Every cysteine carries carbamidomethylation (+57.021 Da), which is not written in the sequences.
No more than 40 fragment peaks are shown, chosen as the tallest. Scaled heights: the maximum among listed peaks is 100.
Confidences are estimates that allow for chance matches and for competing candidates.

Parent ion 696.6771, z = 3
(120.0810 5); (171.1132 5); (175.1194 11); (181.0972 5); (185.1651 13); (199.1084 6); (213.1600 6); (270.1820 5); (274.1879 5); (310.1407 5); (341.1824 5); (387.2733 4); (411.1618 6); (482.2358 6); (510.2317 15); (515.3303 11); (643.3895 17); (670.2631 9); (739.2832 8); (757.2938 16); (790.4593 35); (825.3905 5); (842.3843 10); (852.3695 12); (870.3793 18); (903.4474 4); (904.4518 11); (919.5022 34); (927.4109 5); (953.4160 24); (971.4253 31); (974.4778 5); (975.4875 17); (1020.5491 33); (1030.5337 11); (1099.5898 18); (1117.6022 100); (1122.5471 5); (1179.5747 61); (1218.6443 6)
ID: GTDHVCSLTPTEFQQLVR
Confidence: 99%
Modified residues: only the fixed ones | Theoretical neutral mass: 2087.0106 Da | Mass error: -0.5 ppm | Matched intensity: 77% | Backbone bonds with an ion: 14 of 17 | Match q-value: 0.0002
Interpreted peaks: 175.1194 -> y1; 274.1879 -> y2; 387.2733 -> y3; 515.3303 -> y4; 643.3895 -> y5; 790.4593 -> y6; 919.5022 -> y7; 1020.5491 -> y8; 1117.6022 -> y9; 1218.6443 -> y10; 411.1618 -> b4; 510.2317 -> b5; 670.2631 -> b6; 757.2938 -> b7; 870.3793 -> b8; 971.4253 -> b9; 1099.5898 -> y9-18; 739.2832 -> b7-18; 852.3695 -> b8-18; 953.4160 -> b9-18; 842.3843 -> b15-18^2; 482.2358 -> a5; 171.1132 -> internal-TP-28; 181.0972 -> internal-TP-18; 185.1651 -> internal-LV-28; 199.1084 -> internal-TP; 213.1600 -> internal-LV; 120.0810 -> Imm-F

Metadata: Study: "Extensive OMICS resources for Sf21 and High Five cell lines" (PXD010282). Species listed for the study: Spodoptera frugiperda and Trichoplusia ni. The sample: strain: High Five; material: cells; extract: tryptic peptides, high pH reversed-phase prefractionated; method: MaxQuant Andromeda peak list, HCD FTMS. Digestion enzyme: trypsin. Charge deconvolution was applied to those fragments whose charge was readable.